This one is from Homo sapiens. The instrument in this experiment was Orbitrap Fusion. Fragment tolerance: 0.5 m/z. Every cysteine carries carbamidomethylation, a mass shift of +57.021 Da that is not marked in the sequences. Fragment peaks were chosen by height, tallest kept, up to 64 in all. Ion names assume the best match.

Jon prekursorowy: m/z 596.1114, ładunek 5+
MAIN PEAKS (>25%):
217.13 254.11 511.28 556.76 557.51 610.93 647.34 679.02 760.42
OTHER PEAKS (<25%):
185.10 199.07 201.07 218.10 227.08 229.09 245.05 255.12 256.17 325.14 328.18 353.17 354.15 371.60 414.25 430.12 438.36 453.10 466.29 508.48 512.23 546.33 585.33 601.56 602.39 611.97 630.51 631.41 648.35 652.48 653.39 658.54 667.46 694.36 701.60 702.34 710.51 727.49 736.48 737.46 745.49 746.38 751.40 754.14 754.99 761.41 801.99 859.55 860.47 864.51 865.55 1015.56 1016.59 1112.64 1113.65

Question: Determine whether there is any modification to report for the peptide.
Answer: Affirmative: a heavy SILAC label on K6, a heavy SILAC label on K23 and a heavy SILAC label on R28.

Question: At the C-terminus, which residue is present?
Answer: The residue is arginine (R).

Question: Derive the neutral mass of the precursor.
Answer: The calculation (m/z − 1.00728) × 5 returns 2975.521 Da.

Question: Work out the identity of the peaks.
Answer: y1 at 185.10, a2 at 217.13, b2-H2O at 227.08, b2 at 245.05, y2-H2O at 254.11, y5²⁺ at 256.17, y3-H2O at 325.14, y4 at 414.25, y10²⁺ at 508.48, y5 at 511.28, y5 iso1 at 512.23, b10²⁺ at 546.33, y11²⁺ at 556.76, b11²⁺ at 610.93, y12²⁺ at 630.51, y6 at 647.34, y6 iso1 at 648.35, b12²⁺ at 667.46, y13²⁺ at 679.02, b6-NH3 at 694.36, b14-H2O²⁺ at 745.49, y7 at 760.42, y7 iso1 at 761.41, b15-H2O²⁺ at 801.99, y8 at 859.55, y8 iso1 at 860.47, y10 at 1015.56, y10 iso1 at 1016.59, y11 at 1112.64, y11 iso1 at 1113.65

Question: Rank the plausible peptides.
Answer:
#1 EDSENK[Label:13C(6)15N(2)]DHAGEISSLPFPGVVLK[Label:13C(6)15N(2)]PAASR[Label:13C(6)15N(4)] (prob. 99%)

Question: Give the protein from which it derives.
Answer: FYN-binding protein 1 (FYB1, O15117), residues 243 to 270.

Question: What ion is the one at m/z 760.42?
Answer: The ion at m/z 760.42 is y7, corresponding to the last 7 residues (LKPAASR), charge 1+.

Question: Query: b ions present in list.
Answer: b2, b10, b11 and b12.